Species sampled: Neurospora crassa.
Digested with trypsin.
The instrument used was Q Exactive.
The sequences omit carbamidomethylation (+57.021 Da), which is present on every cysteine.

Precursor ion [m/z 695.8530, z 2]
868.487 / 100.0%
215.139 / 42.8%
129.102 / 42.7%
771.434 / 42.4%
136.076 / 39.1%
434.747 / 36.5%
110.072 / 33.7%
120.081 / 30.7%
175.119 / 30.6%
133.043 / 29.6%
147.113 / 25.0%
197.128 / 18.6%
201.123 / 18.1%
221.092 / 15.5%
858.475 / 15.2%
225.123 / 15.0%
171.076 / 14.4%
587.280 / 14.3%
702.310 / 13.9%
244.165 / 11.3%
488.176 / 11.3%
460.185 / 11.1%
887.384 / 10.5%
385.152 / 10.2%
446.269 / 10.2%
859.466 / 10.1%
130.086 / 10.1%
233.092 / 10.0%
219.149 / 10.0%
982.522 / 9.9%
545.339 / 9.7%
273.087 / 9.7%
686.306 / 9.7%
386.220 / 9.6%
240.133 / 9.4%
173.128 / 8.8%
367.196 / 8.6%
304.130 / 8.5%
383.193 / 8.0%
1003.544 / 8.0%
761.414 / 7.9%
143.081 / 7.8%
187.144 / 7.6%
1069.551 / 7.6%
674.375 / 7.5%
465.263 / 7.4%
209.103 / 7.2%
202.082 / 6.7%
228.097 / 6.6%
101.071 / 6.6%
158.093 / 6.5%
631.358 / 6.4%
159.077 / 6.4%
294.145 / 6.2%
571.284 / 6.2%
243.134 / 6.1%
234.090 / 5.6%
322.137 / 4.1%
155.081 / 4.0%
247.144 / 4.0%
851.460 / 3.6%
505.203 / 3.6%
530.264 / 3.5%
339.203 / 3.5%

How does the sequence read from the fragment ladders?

Precursor neutral mass is 1389.691 Da (m/z 695.8530, charge state 2+).

The y series goes from the C-terminus, and its starting value is water plus a proton (19.018):
y1 175.119: +156.101 = R
y(n) 446.269: +271.150 = unidentified residues
y(n) 545.339: +99.070 = V
y(n) 674.375: +129.036 = E
y(n) 771.434: +97.059 = P
y(n) 868.487: +97.053 = P
y(n) 982.522: +114.035 = N
y(n) 1069.551: +87.029 = S
From the end of the y ladder to the whole peptide (MH+): 321.15 = unidentified residues

We read the b series from the N-terminus, starting from a proton (1.007):
b2 221.092: +220.085 = a mass that would fit G + Y
b3 322.137: +101.045 = T

Putting the steps together: [220.085]TSNPPEV[271.150]R. This is not a full sequence.

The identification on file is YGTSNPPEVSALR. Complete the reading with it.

YG weighs 220.085, for the gap of 220.085.
SAL weighs 271.153, for the gap of 271.150.
Calculated mass 1389.689 Da; observed 1389.691 Da.

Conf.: very strong
Ions assigned:
- 136.076: immonium Y
- 158.093: y1-NH3
- 175.119: y1
- 221.092: b2
- 294.145: a3
- 304.130: b3-H2O
- 322.137: b3
- 386.220: y7++
- 434.747: y8++
- 446.269: y4
- 505.203: b5-H2O
- 545.339: y5
- 674.375: y6
- 771.434: y7
- 851.460: y8-NH3
- 868.487: y8
- 982.522: y9
- 1069.551: y10